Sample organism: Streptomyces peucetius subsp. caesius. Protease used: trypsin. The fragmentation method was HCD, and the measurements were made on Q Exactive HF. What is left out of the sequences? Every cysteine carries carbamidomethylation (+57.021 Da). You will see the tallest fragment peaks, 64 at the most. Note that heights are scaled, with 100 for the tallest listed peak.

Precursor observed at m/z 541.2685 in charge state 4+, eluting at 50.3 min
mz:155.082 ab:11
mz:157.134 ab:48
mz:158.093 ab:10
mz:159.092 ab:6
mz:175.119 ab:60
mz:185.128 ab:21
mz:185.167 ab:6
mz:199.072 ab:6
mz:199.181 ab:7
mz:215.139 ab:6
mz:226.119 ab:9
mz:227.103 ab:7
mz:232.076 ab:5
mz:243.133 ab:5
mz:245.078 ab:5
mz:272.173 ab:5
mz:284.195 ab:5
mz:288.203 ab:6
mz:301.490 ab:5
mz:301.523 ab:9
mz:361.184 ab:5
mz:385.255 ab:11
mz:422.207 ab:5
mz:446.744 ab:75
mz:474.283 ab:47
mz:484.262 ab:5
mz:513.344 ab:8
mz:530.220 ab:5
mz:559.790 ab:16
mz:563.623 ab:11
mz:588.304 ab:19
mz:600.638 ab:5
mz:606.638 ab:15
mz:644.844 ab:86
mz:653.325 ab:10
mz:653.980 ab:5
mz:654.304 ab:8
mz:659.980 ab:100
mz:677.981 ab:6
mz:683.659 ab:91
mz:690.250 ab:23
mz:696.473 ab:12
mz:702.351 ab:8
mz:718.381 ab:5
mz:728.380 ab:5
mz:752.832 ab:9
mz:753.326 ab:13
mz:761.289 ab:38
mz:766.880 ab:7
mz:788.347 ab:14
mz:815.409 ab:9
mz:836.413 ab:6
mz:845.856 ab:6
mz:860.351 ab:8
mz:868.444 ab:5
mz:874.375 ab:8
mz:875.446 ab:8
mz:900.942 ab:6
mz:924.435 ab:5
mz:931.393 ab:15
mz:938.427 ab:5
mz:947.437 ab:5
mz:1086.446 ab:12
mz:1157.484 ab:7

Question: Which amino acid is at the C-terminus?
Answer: It is arginine (R).

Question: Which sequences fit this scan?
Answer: LACEREDLGPEFRDWLR
Confidence in the match: very strong

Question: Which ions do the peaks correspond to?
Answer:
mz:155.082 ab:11 int(GP)
mz:157.134 ab:48 a(2)
mz:158.093 ab:10 y(1)-NH3
mz:159.092 ab:6 Imm-W
mz:175.119 ab:60 y(1)
mz:185.128 ab:21 b(2)
mz:185.167 ab:6 ?
mz:199.072 ab:6 ?
mz:199.181 ab:7 ?
mz:215.139 ab:6 ?
mz:226.119 ab:9 ?
mz:227.103 ab:7 int(PE)
mz:232.076 ab:5 int(AC)
mz:243.133 ab:5 ?
mz:245.078 ab:5 int(ED)
mz:272.173 ab:5 ?
mz:284.195 ab:5 ?
mz:288.203 ab:6 y(2)
mz:301.490 ab:5 ?
mz:301.523 ab:9 ?
mz:361.184 ab:5 ?
mz:385.255 ab:11 ?
mz:422.207 ab:5 ?
mz:446.744 ab:75 y(6)++
mz:474.283 ab:47 y(3)
mz:484.262 ab:5 ?
mz:513.344 ab:8 ?
mz:530.220 ab:5 int(ERED)
mz:559.790 ab:16 y(8)++
mz:563.623 ab:11 y(13)+++
mz:588.304 ab:19 y(9)++
mz:600.638 ab:5 ?
mz:606.638 ab:15 y(14)+++
mz:644.844 ab:86 y(10)++
mz:653.325 ab:10 ?
mz:653.980 ab:5 ?
mz:654.304 ab:8 ?
mz:659.980 ab:100 y(15)+++
mz:677.981 ab:6 ?
mz:683.659 ab:91 y(16)+++
mz:690.250 ab:23 ?
mz:696.473 ab:12 ?
mz:702.351 ab:8 ?
mz:718.381 ab:5 ?
mz:728.380 ab:5 y(5)-NH3
mz:752.832 ab:9 ?
mz:753.326 ab:13 ?
mz:761.289 ab:38 ?
mz:766.880 ab:7 y(12)++
mz:788.347 ab:14 ?
mz:815.409 ab:9 ?
mz:836.413 ab:6 y(13)-NH3++
mz:845.856 ab:6 ?
mz:860.351 ab:8 ?
mz:868.444 ab:5 ?
mz:874.375 ab:8 b(7)
mz:875.446 ab:8 y(6)-NH3
mz:900.942 ab:6 y(14)-NH3++
mz:924.435 ab:5 ?
mz:931.393 ab:15 ?
mz:938.427 ab:5 ?
mz:947.437 ab:5 ?
mz:1086.446 ab:12 ?
mz:1157.484 ab:7 ?

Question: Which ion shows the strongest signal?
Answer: That's y(15)+++ at m/z 659.980, in other words the last 15 residues (CEREDLGPEFRDWLR), charge 3+.

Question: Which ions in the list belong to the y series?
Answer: y1, y2, y3, y6, y8, y9, y10, y12, y13, y14, y15 and y16.

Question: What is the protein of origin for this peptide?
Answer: UTP--glucose-1-phosphate uridylyltransferase (galU, A0ABY6I6N6), residues 285 to 301.